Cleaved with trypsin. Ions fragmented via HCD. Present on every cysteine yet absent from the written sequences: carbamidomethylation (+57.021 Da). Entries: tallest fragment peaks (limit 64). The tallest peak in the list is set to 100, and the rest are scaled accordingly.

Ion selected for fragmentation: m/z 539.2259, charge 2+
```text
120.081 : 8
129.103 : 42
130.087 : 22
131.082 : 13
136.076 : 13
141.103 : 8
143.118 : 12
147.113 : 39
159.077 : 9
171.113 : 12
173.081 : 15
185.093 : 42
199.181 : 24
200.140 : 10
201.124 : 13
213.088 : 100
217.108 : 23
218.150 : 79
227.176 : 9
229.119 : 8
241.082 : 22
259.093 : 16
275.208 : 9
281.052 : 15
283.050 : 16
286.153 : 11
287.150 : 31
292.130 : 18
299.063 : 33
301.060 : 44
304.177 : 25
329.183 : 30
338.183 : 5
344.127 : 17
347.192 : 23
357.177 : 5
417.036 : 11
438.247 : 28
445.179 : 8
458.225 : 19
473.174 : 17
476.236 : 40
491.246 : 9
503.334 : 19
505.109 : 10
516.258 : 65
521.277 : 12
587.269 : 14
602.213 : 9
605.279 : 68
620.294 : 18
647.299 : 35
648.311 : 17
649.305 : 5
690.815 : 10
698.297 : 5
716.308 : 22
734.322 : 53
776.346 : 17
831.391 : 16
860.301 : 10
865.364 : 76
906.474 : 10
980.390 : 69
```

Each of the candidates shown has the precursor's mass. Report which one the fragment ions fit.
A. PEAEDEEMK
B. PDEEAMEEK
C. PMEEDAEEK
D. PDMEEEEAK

PDMEEEEAK, listed as D. Counting the matched b and y ions gives 2 for A, 4 for B, 4 for C and 13 for D.

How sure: 0.99
Fragment assignments:
b2 213.088
y2 218.150
y7 865.364
y8 980.390
y5 605.279
y6 734.322
y1-18 129.103
a2 185.093
y4 476.236
y1 147.113
y3-18 329.183
y3 347.192
y6-18 716.308
int. EE-18 241.082
y1-17 130.087
y4-18 458.225
b4 473.174
b3 344.127
int. EE 259.093
y5-18 587.269
y2-17 201.124
b7 860.301
y2-18 200.140
b5 602.213
a4 445.179